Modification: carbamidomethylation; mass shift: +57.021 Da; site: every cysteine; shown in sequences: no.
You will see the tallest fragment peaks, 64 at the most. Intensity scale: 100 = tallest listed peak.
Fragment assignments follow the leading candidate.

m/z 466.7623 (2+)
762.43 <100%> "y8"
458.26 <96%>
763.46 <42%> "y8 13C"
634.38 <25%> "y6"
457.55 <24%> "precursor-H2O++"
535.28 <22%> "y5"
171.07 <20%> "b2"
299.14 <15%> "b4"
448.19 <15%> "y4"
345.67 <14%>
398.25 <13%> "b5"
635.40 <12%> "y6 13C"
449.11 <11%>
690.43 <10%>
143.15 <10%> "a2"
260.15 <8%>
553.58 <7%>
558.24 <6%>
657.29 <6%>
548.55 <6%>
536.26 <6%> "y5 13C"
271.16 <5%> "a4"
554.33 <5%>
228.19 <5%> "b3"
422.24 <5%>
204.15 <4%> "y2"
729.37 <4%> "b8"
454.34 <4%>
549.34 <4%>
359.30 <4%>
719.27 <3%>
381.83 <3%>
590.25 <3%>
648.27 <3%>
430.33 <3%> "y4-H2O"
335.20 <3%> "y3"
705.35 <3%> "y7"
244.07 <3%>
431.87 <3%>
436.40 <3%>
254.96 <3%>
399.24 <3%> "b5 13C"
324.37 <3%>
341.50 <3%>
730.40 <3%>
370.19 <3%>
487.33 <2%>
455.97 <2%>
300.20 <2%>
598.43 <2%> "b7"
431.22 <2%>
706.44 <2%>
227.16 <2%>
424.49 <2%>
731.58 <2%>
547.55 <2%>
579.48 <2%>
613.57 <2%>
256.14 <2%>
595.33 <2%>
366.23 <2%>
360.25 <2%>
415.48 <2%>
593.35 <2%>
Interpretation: AVGAVSLMGK - 99%
Mods: none | Chemical formula: C40H73N11O12S | Monoisotopic mass: 931.5161 Da | Share of listed intensity explained: 57% | Bonds covered: 7 of 9 | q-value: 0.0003 | Species: Chlamydomonas reinhardtii | Precursor neutral mass: 931.510 Da | Order taken from the database: A1-V2, G9-K10

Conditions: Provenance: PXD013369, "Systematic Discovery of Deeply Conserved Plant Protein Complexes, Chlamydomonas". Sample species: Chlamydomonas reinhardtii. Recorded for this sample: run type: fraction series; strain: UTEX 2337 (cell wall-less); material: whole cells; extract: nuclear extract (CelLytic PN kit); method: size exclusion fractionation (BioSep-SEC-s4000), Orbitrap Fusion; fraction: 34. The proteins had been digested by trypsin. Fragment m/z values are accurate only to about 0.5.